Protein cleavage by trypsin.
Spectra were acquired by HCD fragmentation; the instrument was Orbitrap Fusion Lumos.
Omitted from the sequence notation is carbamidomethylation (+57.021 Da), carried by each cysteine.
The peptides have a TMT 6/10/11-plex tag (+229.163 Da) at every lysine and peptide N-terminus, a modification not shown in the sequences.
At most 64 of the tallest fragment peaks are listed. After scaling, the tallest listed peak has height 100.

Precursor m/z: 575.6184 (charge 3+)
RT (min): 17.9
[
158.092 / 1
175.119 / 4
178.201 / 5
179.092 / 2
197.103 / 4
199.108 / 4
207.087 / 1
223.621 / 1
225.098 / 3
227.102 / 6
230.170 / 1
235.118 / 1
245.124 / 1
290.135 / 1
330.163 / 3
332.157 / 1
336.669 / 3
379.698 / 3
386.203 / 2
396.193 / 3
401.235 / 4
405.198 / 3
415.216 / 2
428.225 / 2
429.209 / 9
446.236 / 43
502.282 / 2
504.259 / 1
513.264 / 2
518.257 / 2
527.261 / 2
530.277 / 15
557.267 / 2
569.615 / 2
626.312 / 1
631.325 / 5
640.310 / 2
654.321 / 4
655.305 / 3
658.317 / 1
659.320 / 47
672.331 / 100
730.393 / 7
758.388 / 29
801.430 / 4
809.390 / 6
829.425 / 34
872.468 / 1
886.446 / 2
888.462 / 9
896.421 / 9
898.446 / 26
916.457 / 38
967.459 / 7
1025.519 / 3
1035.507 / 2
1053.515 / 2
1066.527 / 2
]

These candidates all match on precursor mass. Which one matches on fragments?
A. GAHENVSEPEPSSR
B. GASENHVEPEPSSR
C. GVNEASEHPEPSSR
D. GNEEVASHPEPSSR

The answer is D, GNEEVASHPEPSSR. Number of matched b and y ions: 8 for A, 8 for B, 11 for C and 19 for D.

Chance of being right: 99%
Assignments: y1+ (175.119) | y4+ (446.236) | y4++ (223.621) | y6+ (672.331) | y6++ (336.669) | y7+ (809.390) | y7++ (405.198) | y8+ (896.421) | y9+ (967.459) | y10+ (1066.527) | b2+ (401.235) | b3+ (530.277) | b4+ (659.320) | b5+ (758.388) | b6+ (829.425) | b7+ (916.457) | b8+ (1053.515) | b8++ (527.261) | b10++ (640.310) | y1-NH3+ (158.092) | y2-NH3+ (245.124) | y3-NH3+ (332.157) | y4-H2O+ (428.225) | y4-NH3+ (429.209) | y5-H2O+ (557.267) | y6-H2O+ (654.321) | y6-NH3+ (655.305) | y7-H2O++ (396.193) | b7-H2O+ (898.446) | b8-H2O+ (1035.507) | b8-H2O++ (518.257) | a3+ (502.282) | a4+ (631.325) | a5+ (730.393) | a6+ (801.430) | a7+ (888.462) | a8+ (1025.519) | prec-H2O+++ (569.615) | SH-CO internal (197.103) | PE-CO internal (199.108) | SH-H2O internal (207.087) | SH internal (225.098) | PE internal (227.102) | HP internal (235.118) | whole tag (230.170)